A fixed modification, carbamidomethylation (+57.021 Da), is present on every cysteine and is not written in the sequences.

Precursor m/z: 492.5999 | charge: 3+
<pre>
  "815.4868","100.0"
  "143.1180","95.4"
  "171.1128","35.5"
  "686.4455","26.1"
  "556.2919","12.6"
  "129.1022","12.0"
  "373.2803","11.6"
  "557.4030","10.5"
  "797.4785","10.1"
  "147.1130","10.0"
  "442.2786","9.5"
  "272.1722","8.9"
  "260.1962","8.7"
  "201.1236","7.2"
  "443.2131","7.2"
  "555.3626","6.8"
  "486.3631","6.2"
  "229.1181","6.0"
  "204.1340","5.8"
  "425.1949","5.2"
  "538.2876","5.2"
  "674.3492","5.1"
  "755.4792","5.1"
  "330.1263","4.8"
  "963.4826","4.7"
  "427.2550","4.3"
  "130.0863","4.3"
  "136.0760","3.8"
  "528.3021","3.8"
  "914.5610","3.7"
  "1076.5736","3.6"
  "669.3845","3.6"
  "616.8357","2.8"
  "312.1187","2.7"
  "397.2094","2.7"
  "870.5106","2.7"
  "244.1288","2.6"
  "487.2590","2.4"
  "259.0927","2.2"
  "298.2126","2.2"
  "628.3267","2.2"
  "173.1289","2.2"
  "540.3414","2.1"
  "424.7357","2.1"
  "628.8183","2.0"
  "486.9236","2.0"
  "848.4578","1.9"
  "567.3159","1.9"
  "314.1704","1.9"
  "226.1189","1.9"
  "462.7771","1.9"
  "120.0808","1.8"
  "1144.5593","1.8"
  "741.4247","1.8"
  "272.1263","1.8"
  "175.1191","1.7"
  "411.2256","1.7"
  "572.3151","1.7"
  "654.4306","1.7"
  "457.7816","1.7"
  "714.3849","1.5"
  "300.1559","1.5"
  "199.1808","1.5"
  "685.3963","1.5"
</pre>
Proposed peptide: KN[+0.9840]GVLDYLRPDGK, 90%
PTMs: deamidation on N2; Molecular formula: C65H106N18O21; Precursor error: -0.1 ppm; Matched intensity: 14%; Backbone bonds with an ion: 9 of 12; Neutral mass: 1474.778 Da; Order not fixed by the main ion series: G3-V4, R9-D11
Fragment assignments: {"y1-H2O": 129.1022, "y1": 147.1130, "y2": 204.1340, "y12++": 674.3492, "y8": 963.4826, "y1-NH3": 130.0863, "imm Y": 136.0760, "y9": 1076.5736, "y11++": 616.8357, "b2": 244.1288, "precursor-NH3+++ iso1": 487.2590, "b6": 628.3267, "y7++": 424.7357, "precursor-NH3+++": 486.9236, "y7": 848.4578, "b2-H2O": 226.1189, "y5": 572.3151, "y6": 685.3963}

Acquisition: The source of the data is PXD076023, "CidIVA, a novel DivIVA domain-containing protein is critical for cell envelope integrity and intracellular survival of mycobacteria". Conditions of this sample: organism: Mycobacterium smegmatis; material: cell lysate immunoprecipitate; treatment: anti-FLAG pull-down; time: 12 h growth. Proteolysis was carried out with trypsin. Instrument: orbitrap; fragmentation: HCD.